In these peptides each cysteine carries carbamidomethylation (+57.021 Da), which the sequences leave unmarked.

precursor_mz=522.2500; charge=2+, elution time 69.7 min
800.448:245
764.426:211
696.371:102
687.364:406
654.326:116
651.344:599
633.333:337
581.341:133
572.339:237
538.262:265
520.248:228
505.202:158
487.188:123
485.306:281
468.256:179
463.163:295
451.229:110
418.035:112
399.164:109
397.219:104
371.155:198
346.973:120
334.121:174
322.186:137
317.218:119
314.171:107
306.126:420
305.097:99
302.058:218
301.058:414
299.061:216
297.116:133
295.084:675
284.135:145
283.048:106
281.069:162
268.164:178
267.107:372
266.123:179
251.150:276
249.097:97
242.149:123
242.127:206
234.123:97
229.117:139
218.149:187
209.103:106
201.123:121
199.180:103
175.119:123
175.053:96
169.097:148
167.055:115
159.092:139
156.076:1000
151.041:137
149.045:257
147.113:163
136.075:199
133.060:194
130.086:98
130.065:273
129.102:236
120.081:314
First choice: M(+15.99)WEIAIQH
Certainty: 99%
Modified residues: oxidation on M1 | Elemental formula: C47H70N12O13S | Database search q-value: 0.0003 | Protein: Serine/threonine-protein kinase D1 (PRKD1, Q15139) | Location: 531-538 | Neutral mass: 1042.485 Da | Termini: one end was not made by the enzyme | Order not fixed by the main ion series: M1-W2
Annotated peaks:
156.076: y1
306.126: a2
267.107: y2-NH3
463.163: b3
266.123: y2-H2O
468.256: y4
334.121: b2
284.135: y2
159.092: Imm-W
581.341: y5
451.229: y4-NH3
399.164: b3-CH4SO
314.171: EIA internal
397.219: y3
696.371: b6-CH4SO

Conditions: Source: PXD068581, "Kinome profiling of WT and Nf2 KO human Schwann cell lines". This sample is of Homo sapiens origin. Recorded for this sample: strain: hTERT ipn02.3 2lambda Schwann cell line; material: cultured Schwann cells; genotype: NF2 knockout; clone: NF2 knockout clone 3; medium: DMEM with 10% fetal bovine serum; extract: multiplexed kinase inhibitor bead (MIB) enrichment. Enzyme used for proteolysis: trypsin. Precursors were fragmented using HCD; instrument: Q Exactive HF.